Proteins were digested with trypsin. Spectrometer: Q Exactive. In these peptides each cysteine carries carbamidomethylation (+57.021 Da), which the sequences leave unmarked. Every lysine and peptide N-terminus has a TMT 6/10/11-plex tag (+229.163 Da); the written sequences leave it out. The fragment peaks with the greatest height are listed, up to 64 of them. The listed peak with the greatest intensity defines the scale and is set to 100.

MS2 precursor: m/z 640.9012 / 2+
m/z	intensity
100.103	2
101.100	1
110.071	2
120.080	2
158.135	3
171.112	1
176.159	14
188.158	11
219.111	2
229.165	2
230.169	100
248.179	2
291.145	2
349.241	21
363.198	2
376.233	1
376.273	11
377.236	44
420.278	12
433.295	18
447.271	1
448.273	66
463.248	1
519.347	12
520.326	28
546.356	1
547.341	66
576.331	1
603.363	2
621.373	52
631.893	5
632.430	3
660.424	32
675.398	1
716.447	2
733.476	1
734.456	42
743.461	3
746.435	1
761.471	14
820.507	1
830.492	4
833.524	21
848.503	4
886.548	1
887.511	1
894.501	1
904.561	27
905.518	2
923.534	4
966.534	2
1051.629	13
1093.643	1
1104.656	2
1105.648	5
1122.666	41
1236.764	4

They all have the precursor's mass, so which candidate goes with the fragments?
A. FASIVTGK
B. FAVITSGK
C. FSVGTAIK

Chosen: B (FAVITSGK). The b and y ion matches total 8 for A, 14 for B and 4 for C.

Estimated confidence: 99%
Fragment annotation:
  230.169 whole tag
  448.273 b2
  547.341 b3
  621.373 y4
  377.236 b1
  734.456 y5
  660.424 b4
  520.326 y3
  904.561 y7
  833.524 y6
  349.241 a1
  433.295 y2
  761.471 b5
  420.278 a2
  519.347 a3
  376.273 y1
  631.893 prec-H2O²⁺
  848.503 b6
  830.492 b6-H2O
  632.430 a4
  743.461 b5-H2O
  905.518 b7
  603.363 y4-H2O
  120.080 immonium F
  716.447 y5-H2O
  820.507 a6
  733.476 a5
  887.511 b7-H2O
  171.112 int. AV
  886.548 y7-H2O